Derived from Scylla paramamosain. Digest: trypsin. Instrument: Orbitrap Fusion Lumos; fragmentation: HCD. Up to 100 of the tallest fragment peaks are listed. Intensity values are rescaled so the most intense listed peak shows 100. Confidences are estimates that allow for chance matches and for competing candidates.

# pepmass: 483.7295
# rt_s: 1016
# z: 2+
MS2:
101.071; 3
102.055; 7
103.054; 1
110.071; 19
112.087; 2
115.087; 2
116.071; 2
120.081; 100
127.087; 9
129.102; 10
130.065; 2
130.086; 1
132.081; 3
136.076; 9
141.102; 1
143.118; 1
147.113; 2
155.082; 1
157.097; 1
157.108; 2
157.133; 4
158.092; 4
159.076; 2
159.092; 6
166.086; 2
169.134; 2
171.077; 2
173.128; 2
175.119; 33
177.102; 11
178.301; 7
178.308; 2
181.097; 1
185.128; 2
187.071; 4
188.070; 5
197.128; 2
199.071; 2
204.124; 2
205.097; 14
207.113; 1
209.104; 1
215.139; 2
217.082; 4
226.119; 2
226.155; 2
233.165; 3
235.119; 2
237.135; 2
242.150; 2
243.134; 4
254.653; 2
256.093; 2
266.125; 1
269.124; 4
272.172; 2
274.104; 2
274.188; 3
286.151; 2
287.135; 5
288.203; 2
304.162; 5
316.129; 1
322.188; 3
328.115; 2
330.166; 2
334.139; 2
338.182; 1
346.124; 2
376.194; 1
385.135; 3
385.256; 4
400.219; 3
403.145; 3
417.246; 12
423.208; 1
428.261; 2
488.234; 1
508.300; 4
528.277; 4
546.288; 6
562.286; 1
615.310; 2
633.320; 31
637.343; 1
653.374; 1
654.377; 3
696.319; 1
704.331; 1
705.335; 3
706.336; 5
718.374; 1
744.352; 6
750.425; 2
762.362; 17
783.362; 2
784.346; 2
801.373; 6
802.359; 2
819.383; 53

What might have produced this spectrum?
* FGESEIER, probability 99%

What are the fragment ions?
120.081: immonium F, 819.383: y7+, 175.119: y1+, 633.320: y5+, 762.362: y6+, 205.097: b2+, 417.246: y3+, 177.102: a2+, 102.055: immonium E, 546.288: y4+, 744.352: y6-H2O+, 801.373: y7-H2O+, 287.135: y2-NH3+, 304.162: y2+, 158.092: y1-NH3+, 217.082: int. ES, 187.071: int. GE, 528.277: y4-H2O+, 243.134: int. EI, 400.219: y3-NH3+, 403.145: int. GESE, 328.115: int. ESE-H2O, 112.087: immonium R-NH3, 199.071: int. ES-H2O, 346.124: int. ESE, 215.139: int. EI-CO, 330.166: int. SEI, 256.093: int. GES-H2O, 802.359: y7-NH3+, 159.076: int. GE-CO, 274.104: int. GES, 286.151: y2-H2O+, 157.108: y1-H2O+, 334.139: b3+, 615.310: y5-H2O+, 316.129: b3-H2O+

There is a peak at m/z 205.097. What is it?
Assignment for m/z 205.097: b2+, i.e. the first 2 residues (FG), charge 1+.

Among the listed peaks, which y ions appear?
y1, y2, y3, y4, y5, y6 and y7.

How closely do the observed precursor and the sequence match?
The calculated value is m/z 483.7300, and the resulting error is -1.0 ppm.